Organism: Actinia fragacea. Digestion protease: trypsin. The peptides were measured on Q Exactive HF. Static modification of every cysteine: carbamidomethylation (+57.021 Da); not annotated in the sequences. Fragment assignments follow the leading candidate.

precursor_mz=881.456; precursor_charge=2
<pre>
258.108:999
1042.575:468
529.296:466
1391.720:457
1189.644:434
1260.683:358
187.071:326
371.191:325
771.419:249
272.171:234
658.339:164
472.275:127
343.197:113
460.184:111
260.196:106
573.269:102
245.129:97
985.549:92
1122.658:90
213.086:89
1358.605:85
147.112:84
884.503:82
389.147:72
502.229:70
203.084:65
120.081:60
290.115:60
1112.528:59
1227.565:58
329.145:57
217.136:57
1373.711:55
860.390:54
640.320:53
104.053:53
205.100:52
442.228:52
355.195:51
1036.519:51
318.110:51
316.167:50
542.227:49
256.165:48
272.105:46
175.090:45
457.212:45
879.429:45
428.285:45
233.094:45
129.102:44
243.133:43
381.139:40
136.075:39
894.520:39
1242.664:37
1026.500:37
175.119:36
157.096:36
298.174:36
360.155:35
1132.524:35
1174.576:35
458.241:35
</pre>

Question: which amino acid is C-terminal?
The residue is lysine (K).

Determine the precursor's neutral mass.
1760.897 Da, which is the difference m/z − 1.00728 multiplied by 2.

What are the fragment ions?
104.053 imm. M, 120.081 imm. F, 129.102 y1-H2O, 147.112 y1, 175.090 internal MA-CO, 187.071 b2, 203.084 internal MA, 213.086 internal PD, 217.136 internal IM-CO, 243.133 internal LE, 245.129 internal IM, 256.165 internal AAI, 258.108 b3, 260.196 y2, 316.167 internal AIM, 343.197 a4, 371.191 b4, 472.275 y4, 502.229 b5, 529.296 y5, 573.269 b6, 658.339 y6, 771.419 y7, 860.390 b9-H2O, 884.503 y8, 985.549 y9, 1042.575 y10, 1189.644 y11, 1242.664 y12-H2O, 1260.683 y12, 1373.711 y13-H2O, 1391.720 y13

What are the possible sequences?
DAAIMAFGTILEGPDIK
Assignment confidence: 0.99

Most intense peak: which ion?
What appears at m/z 258.108 is b3, namely the first 3 residues (DAA), charge 1+.

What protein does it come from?
Importin subunit beta-1-like (LOC116293409, A0A6P8HVS4, Actinia tenebrosa), residues 385 to 401.

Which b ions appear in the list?
b2, b3, b4, b5 and b6.

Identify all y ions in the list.
y1, y2, y4, y5, y6, y7, y8, y9, y10, y11, y12 and y13.